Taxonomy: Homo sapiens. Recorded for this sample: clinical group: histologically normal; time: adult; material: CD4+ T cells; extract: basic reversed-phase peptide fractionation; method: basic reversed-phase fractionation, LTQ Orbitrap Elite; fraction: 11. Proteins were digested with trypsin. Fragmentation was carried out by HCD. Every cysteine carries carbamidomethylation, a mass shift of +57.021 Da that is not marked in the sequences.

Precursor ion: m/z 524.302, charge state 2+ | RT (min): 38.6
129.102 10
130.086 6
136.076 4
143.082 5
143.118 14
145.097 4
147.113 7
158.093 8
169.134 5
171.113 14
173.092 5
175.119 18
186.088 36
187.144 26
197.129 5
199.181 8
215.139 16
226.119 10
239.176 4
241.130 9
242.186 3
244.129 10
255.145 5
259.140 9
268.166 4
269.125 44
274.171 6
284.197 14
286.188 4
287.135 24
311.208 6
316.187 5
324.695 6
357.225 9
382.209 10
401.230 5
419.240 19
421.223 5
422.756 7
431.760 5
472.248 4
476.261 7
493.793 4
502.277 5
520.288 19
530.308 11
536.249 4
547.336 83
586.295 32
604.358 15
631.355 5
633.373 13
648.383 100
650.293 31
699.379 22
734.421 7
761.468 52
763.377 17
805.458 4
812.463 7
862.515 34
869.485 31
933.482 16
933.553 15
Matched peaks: 147.113 is y1 +K, 547.336 is y4 +PFR, 274.171 is y4++, 648.383 is y5 +T, 324.695 is y5++, 761.468 is y6 +I, 862.515 is y7 +T, 431.760 is y7++, 933.553 is y8 +A, 186.088 is b2 +[Carbamyl]-AA, 287.135 is b3 +T, 129.102 is y1-H2O, 130.086 is y1-NH3, 286.188 is y2-NH3, 530.308 is y4-NH3, 631.355 is y5-NH3, 422.756 is y7-H2O++, 269.125 is b3-H2O, 382.209 is b4-H2O, 158.093 is a2, 259.140 is a3, 145.097 is AT-CO internal, 173.092 is AT internal, 187.144 is TI-CO internal, 197.129 is TI-H2O internal, 215.139 is TI internal, 316.187 is TIT internal, 401.230 is PFR internal, 502.277 is TPFR internal
Candidate peptides:
1. [Carbamyl]-AATITPFRK (0.99)
Theoretical neutral mass: 1046.5873 Da | Explained intensity: 58% | Backbone bonds with an ion: 6 of 8 | Source protein: NAD(P) transhydrogenase, mitochondrial (NNT, Q13423)